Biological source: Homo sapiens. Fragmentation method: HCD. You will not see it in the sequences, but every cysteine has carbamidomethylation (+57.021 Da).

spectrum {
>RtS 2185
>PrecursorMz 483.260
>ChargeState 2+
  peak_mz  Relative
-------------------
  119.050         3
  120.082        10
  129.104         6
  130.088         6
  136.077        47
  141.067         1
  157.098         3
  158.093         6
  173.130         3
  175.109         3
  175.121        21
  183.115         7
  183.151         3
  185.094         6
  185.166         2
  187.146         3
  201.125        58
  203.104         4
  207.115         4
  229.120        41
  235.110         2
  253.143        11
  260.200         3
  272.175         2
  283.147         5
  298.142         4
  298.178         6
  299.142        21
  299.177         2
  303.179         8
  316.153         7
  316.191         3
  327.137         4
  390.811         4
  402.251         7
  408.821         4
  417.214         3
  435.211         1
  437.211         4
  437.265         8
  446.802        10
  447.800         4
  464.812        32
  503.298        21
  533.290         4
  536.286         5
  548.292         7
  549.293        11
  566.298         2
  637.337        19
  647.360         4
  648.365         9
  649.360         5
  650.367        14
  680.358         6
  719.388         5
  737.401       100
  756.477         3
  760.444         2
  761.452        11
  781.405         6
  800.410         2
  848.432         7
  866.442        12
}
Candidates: {"VESFTVQR": "very strong"}
PTMs: none; Formula: C42H68N12O14; Backbone bonds with an ion: 7 of 7; Precursor neutral mass: 964.505 Da
Peak assignments:
y(6) 737.401
a(2) 201.125
b(2) 229.120
y(4) 503.298
y(1) 175.121
y(5) 650.367
y(7) 866.442
imm F 120.082
y(2) 303.179
y(3) 402.251
b(3) 316.153
y(7)-H2O 848.432
y(1)-NH3 158.093
y(6)-H2O 719.388
internal SF-CO 207.115
b(3)-H2O 298.142
internal SF 235.110